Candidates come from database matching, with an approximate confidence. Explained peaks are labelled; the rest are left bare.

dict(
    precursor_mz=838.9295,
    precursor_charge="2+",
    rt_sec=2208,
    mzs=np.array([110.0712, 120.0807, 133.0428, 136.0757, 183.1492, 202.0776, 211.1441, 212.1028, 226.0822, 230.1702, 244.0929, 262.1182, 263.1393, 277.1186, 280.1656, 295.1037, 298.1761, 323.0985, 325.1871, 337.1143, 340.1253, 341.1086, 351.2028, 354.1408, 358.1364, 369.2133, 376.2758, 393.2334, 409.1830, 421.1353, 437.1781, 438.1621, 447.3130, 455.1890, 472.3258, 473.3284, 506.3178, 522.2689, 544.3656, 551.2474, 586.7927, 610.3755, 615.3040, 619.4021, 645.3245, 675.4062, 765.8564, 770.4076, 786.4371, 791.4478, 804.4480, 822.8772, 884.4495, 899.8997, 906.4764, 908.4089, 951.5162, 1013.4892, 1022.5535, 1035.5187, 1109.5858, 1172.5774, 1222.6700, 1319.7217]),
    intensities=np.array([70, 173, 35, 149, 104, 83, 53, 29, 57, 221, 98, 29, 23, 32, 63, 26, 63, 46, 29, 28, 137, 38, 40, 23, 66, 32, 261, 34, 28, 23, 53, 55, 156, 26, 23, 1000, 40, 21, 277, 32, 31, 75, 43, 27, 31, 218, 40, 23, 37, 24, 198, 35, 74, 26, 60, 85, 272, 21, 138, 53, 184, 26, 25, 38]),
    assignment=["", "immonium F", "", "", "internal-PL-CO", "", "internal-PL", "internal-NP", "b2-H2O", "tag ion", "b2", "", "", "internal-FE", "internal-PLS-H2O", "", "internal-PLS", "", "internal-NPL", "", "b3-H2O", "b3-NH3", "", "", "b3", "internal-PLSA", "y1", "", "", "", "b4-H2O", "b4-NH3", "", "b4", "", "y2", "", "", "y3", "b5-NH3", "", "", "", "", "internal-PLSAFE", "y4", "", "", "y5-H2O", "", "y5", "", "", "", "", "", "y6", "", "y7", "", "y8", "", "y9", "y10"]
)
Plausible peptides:
1. ENNPLSAFEMAPK(tmt) | 0.99
Molecular formula: C71[13C]4H118N17[15N]O23S
Precursor error: +0.1 ppm
Intensity explained: 73%
Cleavages seen: 11 of 12
Residues the ladder does not order: E1-N2

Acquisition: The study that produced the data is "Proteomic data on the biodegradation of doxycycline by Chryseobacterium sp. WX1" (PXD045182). The sample was prepared from Chryseobacterium sp. P567. The sample: strain: WX1; material: cells; time: 24 h; medium: doxycycline degradation medium. The sample was digested using trypsin. Instrument and fragmentation method: Orbitrap Exploris 480, HCD.